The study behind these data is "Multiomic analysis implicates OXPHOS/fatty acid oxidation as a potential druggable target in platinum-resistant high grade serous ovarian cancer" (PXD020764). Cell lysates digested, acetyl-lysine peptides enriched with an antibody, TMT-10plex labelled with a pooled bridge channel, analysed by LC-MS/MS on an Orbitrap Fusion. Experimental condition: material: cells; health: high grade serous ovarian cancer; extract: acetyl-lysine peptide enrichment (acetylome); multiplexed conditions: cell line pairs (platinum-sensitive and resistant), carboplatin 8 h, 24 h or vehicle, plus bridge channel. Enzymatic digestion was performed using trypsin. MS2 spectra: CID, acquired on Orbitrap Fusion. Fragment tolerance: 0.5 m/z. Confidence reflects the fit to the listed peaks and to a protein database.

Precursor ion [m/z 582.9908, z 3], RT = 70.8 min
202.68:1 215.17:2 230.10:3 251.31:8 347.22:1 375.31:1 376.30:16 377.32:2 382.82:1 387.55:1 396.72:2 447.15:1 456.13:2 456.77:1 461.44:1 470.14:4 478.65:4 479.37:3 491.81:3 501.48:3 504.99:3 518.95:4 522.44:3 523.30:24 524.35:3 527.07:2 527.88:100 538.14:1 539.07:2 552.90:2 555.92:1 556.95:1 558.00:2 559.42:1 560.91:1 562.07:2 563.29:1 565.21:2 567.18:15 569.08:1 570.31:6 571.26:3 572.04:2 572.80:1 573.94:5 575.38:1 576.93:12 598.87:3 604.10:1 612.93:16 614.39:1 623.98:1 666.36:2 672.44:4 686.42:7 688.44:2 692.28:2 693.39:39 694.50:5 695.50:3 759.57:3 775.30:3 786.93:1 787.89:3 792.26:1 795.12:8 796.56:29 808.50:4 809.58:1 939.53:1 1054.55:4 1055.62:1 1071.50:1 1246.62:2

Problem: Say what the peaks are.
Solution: 376.30 -> y1 +K[TMT6plex] | 523.30 -> y2 +F | 693.39 -> y3 +K[Acetyl] | 808.50 -> y4 +D | 1246.62 -> y8 | 251.31 -> b2++ +[TMT6plex]-RD | 939.53 -> b6 | 1054.55 -> b7 +D | 527.88 -> b7++ | 612.93 -> b8++ +K[Acetyl] | 686.42 -> b9++ +F | 672.44 -> y9-H2O++ | 688.44 -> b4-NH3 | 518.95 -> b7-H2O++ | 576.93 -> prec-H2O+++ | 377.32 -> y1 isotope | 524.35 -> y2 isotope | 694.50 -> y3 isotope | 809.58 -> y4 isotope | 1055.62 -> b7 isotope

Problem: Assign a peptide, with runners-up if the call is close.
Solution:
1. [TMT6plex]-RDFGSFDK[Acetyl]FK[TMT6plex] (99%)

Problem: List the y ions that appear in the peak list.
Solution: y1, y2, y3, y4 and y8.

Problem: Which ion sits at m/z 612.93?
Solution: Peak m/z 612.93 -> b8++: the first 8 residues (RDFGSFDK), charge 2+.

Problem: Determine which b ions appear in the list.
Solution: b2, b6, b7, b8 and b9.